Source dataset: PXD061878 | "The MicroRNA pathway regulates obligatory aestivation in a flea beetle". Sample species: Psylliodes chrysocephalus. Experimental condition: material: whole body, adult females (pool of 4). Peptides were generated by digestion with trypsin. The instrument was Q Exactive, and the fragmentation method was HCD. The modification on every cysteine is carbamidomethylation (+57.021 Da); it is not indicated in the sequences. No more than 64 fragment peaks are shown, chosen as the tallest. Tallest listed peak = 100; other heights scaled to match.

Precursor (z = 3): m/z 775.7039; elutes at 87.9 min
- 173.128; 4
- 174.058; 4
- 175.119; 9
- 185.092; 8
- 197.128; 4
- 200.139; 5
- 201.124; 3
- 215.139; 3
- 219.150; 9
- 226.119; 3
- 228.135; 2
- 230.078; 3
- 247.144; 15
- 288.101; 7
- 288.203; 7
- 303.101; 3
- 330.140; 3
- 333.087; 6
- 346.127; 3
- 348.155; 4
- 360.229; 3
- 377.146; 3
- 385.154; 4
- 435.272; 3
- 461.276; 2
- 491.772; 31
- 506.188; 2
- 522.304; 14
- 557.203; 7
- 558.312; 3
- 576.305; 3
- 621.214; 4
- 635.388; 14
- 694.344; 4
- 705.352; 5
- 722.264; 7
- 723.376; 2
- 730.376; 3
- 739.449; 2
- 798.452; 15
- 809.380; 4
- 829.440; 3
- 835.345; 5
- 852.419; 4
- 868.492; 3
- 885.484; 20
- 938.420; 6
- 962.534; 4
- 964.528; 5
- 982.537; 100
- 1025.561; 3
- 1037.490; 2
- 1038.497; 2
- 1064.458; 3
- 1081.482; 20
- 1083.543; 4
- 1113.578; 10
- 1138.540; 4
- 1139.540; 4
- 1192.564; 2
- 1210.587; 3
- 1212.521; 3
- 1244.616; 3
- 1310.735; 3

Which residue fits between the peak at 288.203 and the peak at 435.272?
Between the peaks lies a gap of 147.069, matching phenylalanine (F), for which the residue mass is 147.068.

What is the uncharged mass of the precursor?
2324.090 Da, i.e. (m/z − 1.00728) × 3.

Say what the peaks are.
173.128 -> internal LS-CO; 175.119 -> y1; 185.092 -> internal PS; 197.128 -> internal IT-H2O; 201.124 -> internal LS; 215.139 -> internal IT; 219.150 -> a2; 230.078 -> internal ND; 247.144 -> b2; 288.203 -> y2; 346.127 -> internal TDE; 348.155 -> internal PSY; 360.229 -> b3; 377.146 -> internal FND; 435.272 -> y3; 461.276 -> b4; 491.772 -> y8^2+; 506.188 -> internal DEFN; 522.304 -> y4; 576.305 -> b5; 635.388 -> y5; 705.352 -> b6; 798.452 -> y6; 852.419 -> b7; 885.484 -> y7; 964.528 -> y8-H2O; 982.537 -> y8; 1064.458 -> b9-NH3; 1081.482 -> b9; 1113.578 -> y9; 1212.521 -> b10; 1244.616 -> y10

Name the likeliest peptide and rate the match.
VFITDEFNDMMPSYLSFIR [confident]

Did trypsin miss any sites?
Zero missed sites.

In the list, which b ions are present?
b2, b3, b4, b5, b6, b7, b9 and b10.

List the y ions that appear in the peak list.
y1, y2, y3, y4, y5, y6, y7, y8, y9 and y10.

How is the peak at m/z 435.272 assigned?
The ion at m/z 435.272 is y3, corresponding to the last 3 residues (FIR), charge 1+.